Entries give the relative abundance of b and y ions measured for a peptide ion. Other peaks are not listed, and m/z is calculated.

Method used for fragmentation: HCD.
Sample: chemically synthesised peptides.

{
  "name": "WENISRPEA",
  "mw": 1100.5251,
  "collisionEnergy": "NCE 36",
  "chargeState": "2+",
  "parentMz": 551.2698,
  "peak_mz": [219.098, 316.129, 316.150, 430.172, 472.251, 543.256, 559.283, 672.367, 786.410, 915.453],
  "i": [1, 10, 20, 8, 10, 1, 51, 28, 100, 62],
  "label": ["y2", "b2", "y3", "b3", "y4", "b4", "y5", "y6", "y7", "y8"]
}

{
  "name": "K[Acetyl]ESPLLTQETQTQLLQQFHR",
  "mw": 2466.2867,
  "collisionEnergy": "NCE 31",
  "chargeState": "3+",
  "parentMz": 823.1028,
  "peak_mz": [175.119, 300.155, 312.178, 387.187, 414.727, 459.246, 587.305, 597.324, 700.376, 710.408, 715.363, 764.897, 828.448, 828.926, 879.450, 935.992, 939.515, 941.532, 992.534, 1041.061, 1069.590, 1084.577, 1149.098, 1170.638, 1298.696, 1399.744, 1528.787, 1656.845, 1757.893],
  "i": [43, 83, 35, 100, 3, 36, 43, 18, 13, 26, 74, 11, 80, 12, 54, 41, 4, 62, 13, 74, 50, 61, 5, 65, 28, 45, 26, 10, 18],
  "label": ["y1", "b2", "y2", "b3", "y6 2+", "y3", "y4", "b5", "y11 2+", "b6", "y5", "y12 2+", "y6", "y13 2+", "y14 2+", "y15 2+", "b8", "y7", "y16 2+", "y17 2+", "y8", "y18 2+", "y19 2+", "y9", "y10", "y11", "y12", "y13", "y14"]
}

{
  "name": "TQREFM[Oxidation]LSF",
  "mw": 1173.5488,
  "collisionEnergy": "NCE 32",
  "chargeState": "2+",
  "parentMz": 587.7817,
  "peak_mz": [166.086, 230.114, 253.118, 331.666, 366.202, 386.215, 405.184, 461.726, 505.242, 515.257, 662.326, 809.361, 922.445, 945.450, 1009.477, 1073.508],
  "i": [66, 8, 70, 11, 2, 9, 48, 7, 13, 11, 45, 100, 44, 16, 20, 1],
  "label": ["y1", "b2", "y2", "b5 2+", "y3", "b3", "b6 2+", "b7 2+", "b8 2+", "b4", "b5", "b6", "b7", "y7", "b8", "y8"]
}

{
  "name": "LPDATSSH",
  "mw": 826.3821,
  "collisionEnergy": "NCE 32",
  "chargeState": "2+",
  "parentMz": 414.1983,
  "peak_mz": [156.077, 211.144, 243.109, 326.171, 330.141, 357.656, 431.188, 502.226, 617.253, 714.305],
  "i": [60, 9, 25, 3, 21, 100, 19, 43, 73, 26],
  "label": ["y1", "b2", "y2", "b3", "y3", "y7 2+", "y4", "y5", "y6", "y7"]
}

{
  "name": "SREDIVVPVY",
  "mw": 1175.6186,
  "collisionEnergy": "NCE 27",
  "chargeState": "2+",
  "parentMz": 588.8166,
  "peak_mz": [182.081, 281.150, 350.685, 378.202, 400.219, 448.745, 477.271, 488.210, 601.294, 700.362, 799.431, 995.552],
  "i": [10, 3, 2, 51, 6, 11, 3, 2, 4, 22, 100, 12],
  "label": ["y1", "y2", "b6 2+", "y3", "b7 2+", "b8 2+", "y4", "b4", "b5", "b6", "b7", "b9"]
}

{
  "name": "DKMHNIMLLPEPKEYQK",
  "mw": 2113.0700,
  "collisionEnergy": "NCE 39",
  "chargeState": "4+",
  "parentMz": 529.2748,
  "peak_mz": [147.113, 244.129, 256.618, 275.171, 313.639, 370.181, 396.716, 435.702, 438.235, 492.244, 509.764, 512.229, 566.306, 567.277, 626.271, 695.372, 739.356, 774.407, 792.425, 870.396, 921.468, 983.480, 984.490, 1018.520, 1096.564],
  "i": [98, 11, 5, 7, 47, 14, 44, 19, 23, 27, 51, 25, 15, 26, 19, 22, 18, 10, 100, 15, 7, 19, 8, 45, 5],
  "label": ["y1", "b2", "b4 2+", "y2", "b5 2+", "b6 2+", "y6 2+", "b7 2+", "y3", "b8 2+", "y8 2+", "b4", "y9 2+", "y4", "b5", "y5", "b6", "b13 2+", "y6", "b7", "y7", "b8", "b16 2+", "y8", "b9"]
}